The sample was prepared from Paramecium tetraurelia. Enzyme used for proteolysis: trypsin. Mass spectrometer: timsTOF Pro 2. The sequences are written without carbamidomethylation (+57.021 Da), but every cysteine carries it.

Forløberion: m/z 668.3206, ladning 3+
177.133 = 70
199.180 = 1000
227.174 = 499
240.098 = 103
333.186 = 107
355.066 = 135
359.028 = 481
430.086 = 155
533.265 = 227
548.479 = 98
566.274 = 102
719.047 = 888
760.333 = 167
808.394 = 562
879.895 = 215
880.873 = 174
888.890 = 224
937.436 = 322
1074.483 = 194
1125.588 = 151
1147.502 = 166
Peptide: LLEQSQETHEFQAETGR
Conf.: 0.90
Monoisotopic mass: 2001.9392 Da
Bonds covered: 7 of 16
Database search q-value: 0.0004
Precursor neutral mass: 2001.940 Da
Stretches of unproven order: E3-Q4, S5-T8, F11-Q12, A13-E14, T15-R17
Matched peaks:
y_3	333.186
y_5	533.265
y_7	808.394
y_8	937.436
y_9	1074.483
y_13++	760.333
y_15++	888.890
b_2	227.174
y_15-H2O++	879.895
a_2	199.180